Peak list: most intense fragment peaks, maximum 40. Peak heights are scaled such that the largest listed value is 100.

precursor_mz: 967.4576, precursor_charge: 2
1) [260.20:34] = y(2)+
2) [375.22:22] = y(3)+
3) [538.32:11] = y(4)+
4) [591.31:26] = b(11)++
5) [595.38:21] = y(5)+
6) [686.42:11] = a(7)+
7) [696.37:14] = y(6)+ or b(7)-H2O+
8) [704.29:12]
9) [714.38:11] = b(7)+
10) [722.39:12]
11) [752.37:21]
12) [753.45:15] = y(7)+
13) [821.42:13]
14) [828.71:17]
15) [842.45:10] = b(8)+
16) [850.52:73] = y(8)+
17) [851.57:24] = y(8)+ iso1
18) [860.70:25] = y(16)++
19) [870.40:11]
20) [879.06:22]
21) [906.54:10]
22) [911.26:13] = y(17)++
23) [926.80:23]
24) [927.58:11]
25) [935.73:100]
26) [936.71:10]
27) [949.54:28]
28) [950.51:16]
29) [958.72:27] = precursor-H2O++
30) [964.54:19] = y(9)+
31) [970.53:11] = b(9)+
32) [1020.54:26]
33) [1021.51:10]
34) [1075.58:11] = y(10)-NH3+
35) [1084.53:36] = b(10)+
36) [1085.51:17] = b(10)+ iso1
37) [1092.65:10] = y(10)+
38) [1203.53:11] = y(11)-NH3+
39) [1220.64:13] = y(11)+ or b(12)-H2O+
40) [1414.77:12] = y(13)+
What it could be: {"ITGM[Oxidation]TGHQQNPGTGYDLK": 0.99}
Elemental formula: C81H128N24O29S
Calculated mass: 1932.9000 Da
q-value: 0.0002

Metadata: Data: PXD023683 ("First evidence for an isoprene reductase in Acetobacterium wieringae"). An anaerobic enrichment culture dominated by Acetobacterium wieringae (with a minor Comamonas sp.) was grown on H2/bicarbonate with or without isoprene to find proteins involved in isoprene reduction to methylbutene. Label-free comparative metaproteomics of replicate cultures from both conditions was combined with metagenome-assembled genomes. Conditions of this sample: organism: enrichment culture (Acetobacterium wieringae and Comamonas sp.); material: cells; medium: H2/bicarbonate minimal medium; treatment: no isoprene; time: 10 days. Cleaved with trypsin. Precursors were fragmented using HCD; instrument: Orbitrap Fusion Lumos. Low-resolution MS/MS; allow 0.5 m/z on fragment masses.